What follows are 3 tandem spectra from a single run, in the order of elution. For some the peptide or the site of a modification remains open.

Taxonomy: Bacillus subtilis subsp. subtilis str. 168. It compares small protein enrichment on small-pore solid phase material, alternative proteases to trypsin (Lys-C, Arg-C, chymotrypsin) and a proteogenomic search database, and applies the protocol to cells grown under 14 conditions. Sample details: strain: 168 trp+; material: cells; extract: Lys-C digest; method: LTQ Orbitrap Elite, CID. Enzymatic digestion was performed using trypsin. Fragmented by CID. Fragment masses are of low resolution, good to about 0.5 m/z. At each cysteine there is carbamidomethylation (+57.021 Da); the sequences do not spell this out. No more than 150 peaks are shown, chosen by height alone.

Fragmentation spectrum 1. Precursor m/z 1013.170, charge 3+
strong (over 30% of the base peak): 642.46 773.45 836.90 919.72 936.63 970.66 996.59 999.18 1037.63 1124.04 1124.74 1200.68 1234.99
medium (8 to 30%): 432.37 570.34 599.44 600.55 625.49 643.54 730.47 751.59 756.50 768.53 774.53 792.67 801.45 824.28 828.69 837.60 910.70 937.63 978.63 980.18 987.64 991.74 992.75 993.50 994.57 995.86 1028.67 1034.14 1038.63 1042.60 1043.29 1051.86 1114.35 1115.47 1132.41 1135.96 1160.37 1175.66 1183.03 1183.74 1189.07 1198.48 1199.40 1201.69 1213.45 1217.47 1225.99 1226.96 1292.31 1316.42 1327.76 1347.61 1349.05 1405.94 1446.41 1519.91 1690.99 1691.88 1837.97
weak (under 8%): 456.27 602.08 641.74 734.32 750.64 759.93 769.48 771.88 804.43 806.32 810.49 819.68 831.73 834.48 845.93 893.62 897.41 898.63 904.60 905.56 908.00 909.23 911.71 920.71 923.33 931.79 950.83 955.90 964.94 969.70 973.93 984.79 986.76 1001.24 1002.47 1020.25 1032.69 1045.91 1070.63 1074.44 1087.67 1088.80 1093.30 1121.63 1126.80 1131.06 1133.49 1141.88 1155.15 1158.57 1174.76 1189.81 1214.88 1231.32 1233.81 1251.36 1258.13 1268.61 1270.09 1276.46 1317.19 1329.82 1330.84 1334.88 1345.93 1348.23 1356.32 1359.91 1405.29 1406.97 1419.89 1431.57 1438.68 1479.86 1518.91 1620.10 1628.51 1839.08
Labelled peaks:
- y(3) +NK(+43.01)K, 432.37
- y(5) +PI, 642.46
- y(6) +M, 773.45
- y(7) +Y, 936.63
- y(8) +T, 1037.63
- y(9) +Y, 1200.68
- y(10) +F, 1347.61
- y(12) +TA, 1519.91
- y(18) 2+, 1135.96
- y(20) 2+ +PT, 1234.99
- y(22) 2+ +NN, 1349.05
- y(23) 2+ +L, 1405.29
- b(4), 456.27
- b(5) +N, 570.34
- b(7) +PT, 768.53
- b(9) +PY, 1028.67
- b(10) +F, 1175.66
- b(13) +TEL, 1518.91
- b(14) 2+ +T, 810.49
- b(15) +A, 1690.99
- b(16) +F, 1837.97
- b(16) 2+, 919.72
- b(18) 2+ +YT, 1051.86
- b(20) 2+ +YM, 1198.48
- b(24) 2+, 1446.41
- y(6)-NH3, 756.50
- y(10)-H2O, 1329.82
- y(16)-H2O 2+, 996.59
- b(10)-NH3, 1158.57
- b(14)-H2O 2+, 801.45
- b(15)-H2O 2+, 836.90
- b(16)-H2O 2+, 910.70
- b(18)-H2O 2+, 1042.60
- b(19)-H2O 2+, 1124.04
- y(5) isotope, 643.54
- b(7) isotope, 769.48
- y(6) isotope, 774.53
- y(7) isotope, 937.63
- y(8) isotope, 1038.63
- y(9) isotope, 1201.69
- y(10)-H2O isotope, 1330.84
- b(15) isotope, 1691.88
- b(16) isotope, 1839.08
Putative peptide: VELNNPTPYFTELTAFYTYMPINK(+43.01)K
Confidence: 90%
PTMs: carbamylation on K24 | Bond coverage: 17 of 24 | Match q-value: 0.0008

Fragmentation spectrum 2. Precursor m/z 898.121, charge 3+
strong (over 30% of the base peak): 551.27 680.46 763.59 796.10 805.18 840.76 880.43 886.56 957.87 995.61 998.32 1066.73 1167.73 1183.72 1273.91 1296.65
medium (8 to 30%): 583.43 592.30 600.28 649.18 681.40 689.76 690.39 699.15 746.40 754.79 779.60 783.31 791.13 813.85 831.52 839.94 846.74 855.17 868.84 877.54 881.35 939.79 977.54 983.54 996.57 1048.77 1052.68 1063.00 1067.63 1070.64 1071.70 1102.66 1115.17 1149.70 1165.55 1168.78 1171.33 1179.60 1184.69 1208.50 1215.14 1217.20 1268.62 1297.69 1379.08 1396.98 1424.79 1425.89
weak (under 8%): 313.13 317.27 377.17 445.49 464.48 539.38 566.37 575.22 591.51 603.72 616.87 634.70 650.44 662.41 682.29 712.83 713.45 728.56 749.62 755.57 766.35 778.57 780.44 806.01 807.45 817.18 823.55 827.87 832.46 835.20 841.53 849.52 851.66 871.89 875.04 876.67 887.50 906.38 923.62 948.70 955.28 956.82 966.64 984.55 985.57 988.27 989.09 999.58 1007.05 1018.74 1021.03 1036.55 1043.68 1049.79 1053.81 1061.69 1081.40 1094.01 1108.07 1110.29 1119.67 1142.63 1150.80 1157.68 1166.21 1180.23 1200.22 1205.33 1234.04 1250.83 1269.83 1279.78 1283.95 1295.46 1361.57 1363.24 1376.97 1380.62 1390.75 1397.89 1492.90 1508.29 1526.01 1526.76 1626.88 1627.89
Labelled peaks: no ion series assigned
Putative peptide: unknown

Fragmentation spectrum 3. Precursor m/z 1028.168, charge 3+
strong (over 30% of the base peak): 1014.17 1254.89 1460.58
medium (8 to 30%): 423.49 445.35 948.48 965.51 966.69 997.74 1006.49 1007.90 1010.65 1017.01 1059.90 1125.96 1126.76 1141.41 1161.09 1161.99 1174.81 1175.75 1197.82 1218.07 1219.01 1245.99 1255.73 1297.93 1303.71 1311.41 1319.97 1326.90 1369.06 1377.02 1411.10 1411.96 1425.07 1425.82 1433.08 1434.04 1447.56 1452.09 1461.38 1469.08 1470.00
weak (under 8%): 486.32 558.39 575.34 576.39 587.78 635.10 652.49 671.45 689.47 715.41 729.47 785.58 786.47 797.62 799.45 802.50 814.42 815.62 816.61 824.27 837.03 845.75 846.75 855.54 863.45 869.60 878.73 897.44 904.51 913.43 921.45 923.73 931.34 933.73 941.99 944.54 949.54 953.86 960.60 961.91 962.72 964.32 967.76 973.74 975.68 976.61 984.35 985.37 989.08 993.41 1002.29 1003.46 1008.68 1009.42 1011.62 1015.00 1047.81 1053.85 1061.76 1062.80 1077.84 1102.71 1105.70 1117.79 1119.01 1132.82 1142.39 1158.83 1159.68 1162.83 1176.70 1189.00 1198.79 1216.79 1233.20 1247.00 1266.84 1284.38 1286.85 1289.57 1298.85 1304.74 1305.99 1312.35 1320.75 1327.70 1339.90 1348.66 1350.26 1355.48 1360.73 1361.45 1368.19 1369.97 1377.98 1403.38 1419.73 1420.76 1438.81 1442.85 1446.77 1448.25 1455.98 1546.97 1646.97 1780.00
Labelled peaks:
- y(5), 445.35
- y(8) 2+ +RLM, 423.49
- y(9) +D, 960.60
- y(11) +LT, 1174.81
- y(12) +E, 1303.71
- y(15) +TLE, 1646.97
- y(19) 2+, 1059.90
- y(20) 2+ +Y, 1141.41
- y(22) 2+ +NI, 1254.89
- b(4), 575.34
- b(6) +NI, 802.50
- b(7) +Y, 965.51
- b(21) 2+, 1319.97
- b(23) 2+ +GG, 1377.02
- b(25) 2+ +LA, 1469.08
- b(7)-NH3, 948.48
- b(25)-NH3 2+, 1460.58
- y(21) 2+ or b(19) 2+, 1197.82
- b(7)-NH3 isotope, 949.54
- b(7) isotope, 966.69
- y(12) isotope, 1304.74
Putative peptide: (+43.01)-RYPDNIYPNMETLEELTDRLMGGLAK
Confidence: 85%
PTMs: carbamylation on the N-terminus | Bond coverage: 11 of 25 | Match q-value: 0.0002